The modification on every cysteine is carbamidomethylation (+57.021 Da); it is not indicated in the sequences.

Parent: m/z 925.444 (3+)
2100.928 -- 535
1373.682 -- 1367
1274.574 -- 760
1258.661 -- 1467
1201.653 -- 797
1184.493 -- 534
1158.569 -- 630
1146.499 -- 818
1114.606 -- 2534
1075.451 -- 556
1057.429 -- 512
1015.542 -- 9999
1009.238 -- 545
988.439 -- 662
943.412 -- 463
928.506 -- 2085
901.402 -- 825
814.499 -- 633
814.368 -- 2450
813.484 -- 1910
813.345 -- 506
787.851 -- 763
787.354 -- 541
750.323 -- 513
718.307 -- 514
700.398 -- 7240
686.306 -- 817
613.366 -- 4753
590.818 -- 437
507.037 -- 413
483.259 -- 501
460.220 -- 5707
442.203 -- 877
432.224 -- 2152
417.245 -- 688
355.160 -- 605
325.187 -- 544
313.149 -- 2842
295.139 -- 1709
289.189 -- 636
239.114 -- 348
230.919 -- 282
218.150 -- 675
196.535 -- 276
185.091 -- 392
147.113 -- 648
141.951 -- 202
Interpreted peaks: 147.113 [y1 +K] | 218.150 [y2 +A] | 289.189 [y3 +A] | 417.245 [y4 +Q] | 613.366 [y6 +PV] | 700.398 [y7 +S] | 813.484 [y8 +I] | 928.506 [y9 +D] | 1015.542 [y10 +S] | 1114.606 [y11 +V] | 1201.653 [y12 +S] | 1258.661 [y13 +G] | 185.091 [b2 +PS] | 313.149 [b3 +Q] | 460.220 [b4 +F] | 686.306 [b6 +PE] | 814.368 [b7 +Q] | 901.402 [b8 +S] | 988.439 [b9 +S] | 1075.451 [b10 +S] | 1146.499 [b11 +A] | 1274.574 [b12 +Q] | 295.139 [b3-H2O] | 442.203 [b4-H2O] | 432.224 [a4] | 325.187 [internal PVQ] | 355.160 [internal PEQ]
Best hit: PSQFPEQSSSAQQNGSVSDISPVQAAK (0.99)
Modified residues: none | Chemical formula: C116H184N34O45 | Calculated monoisotopic mass: 2773.3155 Da | Explained intensity: 84% | Cleavages seen: 22 of 26 | From protein: Kinesin-like protein KIF2A (KIF2A, O00139) | Protein positions: 120-146 | Order not shown by the fragments: P1-S2, P5-E6, Q13-N14, P22-V23

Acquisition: The sample analysed here came from Homo sapiens. Peptides were generated by digestion with trypsin. Fragmentation method: HCD.